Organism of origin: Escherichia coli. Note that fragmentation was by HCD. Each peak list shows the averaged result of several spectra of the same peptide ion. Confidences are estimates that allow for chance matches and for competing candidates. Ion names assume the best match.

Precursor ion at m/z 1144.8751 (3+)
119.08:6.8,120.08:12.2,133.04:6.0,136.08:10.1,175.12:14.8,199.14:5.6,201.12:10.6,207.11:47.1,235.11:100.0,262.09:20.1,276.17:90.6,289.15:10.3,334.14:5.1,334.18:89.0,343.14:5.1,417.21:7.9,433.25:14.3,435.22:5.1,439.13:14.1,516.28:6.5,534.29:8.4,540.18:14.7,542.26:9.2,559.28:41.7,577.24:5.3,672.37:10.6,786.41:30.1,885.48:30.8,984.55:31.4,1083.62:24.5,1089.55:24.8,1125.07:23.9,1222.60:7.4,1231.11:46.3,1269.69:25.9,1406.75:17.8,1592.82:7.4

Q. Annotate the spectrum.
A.
235.11,b2
276.17,y2
334.18,b3
207.11,a2
1231.11,y22++
559.28,y5
984.55,y9
885.48,y8
786.41,y7
1269.69,y11
1089.55,y19++
1083.62,y10
1125.07,y20++
262.09,internal TC[+57.0215]
1406.75,y12
175.12,y1
540.18,internal TC[+57.0215]YD
433.25,b4
439.13,internal C[+57.0215]YD
120.08,immonium F
672.37,y6
201.12,internal VT
136.08,immonium Y
542.26,y5-NH3
534.29,b5
1592.82,y13
1222.60,y22-NH3++
516.28,b5-H2O
133.04,immonium C(cam)
199.14,internal VV

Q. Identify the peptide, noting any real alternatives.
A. SFVVTC[+57.0215]YDPDAPTGSGWWHWVVVNLPADTR
Posterior probability: 0.99

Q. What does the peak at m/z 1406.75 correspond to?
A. That's y12 at m/z 1406.75, in other words the last 12 residues (HWVVVNLPADTR), charge 1+.

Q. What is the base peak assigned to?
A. You are looking at b2 at m/z 235.11, which corresponds to the first 2 residues (SF), charge 1+.

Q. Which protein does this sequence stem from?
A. UPF0098 protein YbhB (ybhB, P12994), residues 45 to 74.